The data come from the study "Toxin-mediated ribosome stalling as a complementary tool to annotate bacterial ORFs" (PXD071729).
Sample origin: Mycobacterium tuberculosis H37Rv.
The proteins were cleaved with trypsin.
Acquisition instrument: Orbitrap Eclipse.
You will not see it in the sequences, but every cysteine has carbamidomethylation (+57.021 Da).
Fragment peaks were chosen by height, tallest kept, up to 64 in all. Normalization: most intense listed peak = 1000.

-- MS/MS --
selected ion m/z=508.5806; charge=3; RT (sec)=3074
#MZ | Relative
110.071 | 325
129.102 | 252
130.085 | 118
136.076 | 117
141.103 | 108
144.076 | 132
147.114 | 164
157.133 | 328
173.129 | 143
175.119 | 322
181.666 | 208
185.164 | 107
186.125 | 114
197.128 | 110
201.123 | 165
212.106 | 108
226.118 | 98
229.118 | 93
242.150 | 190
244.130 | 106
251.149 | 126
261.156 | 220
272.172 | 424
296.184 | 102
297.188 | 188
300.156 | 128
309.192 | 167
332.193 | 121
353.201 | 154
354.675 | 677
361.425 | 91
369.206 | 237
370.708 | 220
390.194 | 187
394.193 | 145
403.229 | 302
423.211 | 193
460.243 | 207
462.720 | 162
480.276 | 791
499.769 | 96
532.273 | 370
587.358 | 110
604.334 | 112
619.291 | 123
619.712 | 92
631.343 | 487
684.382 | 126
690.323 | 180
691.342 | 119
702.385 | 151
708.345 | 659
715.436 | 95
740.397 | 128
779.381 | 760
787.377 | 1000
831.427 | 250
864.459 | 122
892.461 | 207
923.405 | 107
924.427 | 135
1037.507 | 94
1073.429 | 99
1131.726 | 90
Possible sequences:
1. NGDTVIHPASMEPR [0.99]
PTMs: none
Chemical formula: C63H102N20O22S
Share of listed intensity explained: 22%
Backbone bonds with an ion: 7 of 13
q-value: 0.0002
Species: Mycobacterium tuberculosis
Measured neutral mass: 1522.720 Da
Order not fixed by the main ion series: N1-V5, S10-E12
Matched peaks:
- immonium H, 110.071
- a2, 144.076
- y1, 175.119
- y2, 272.172
- y7^2, 394.193
- y8^2, 462.720
- y5, 619.291
- y6, 690.323
- y7, 787.377
- y8, 924.427
- y9, 1037.507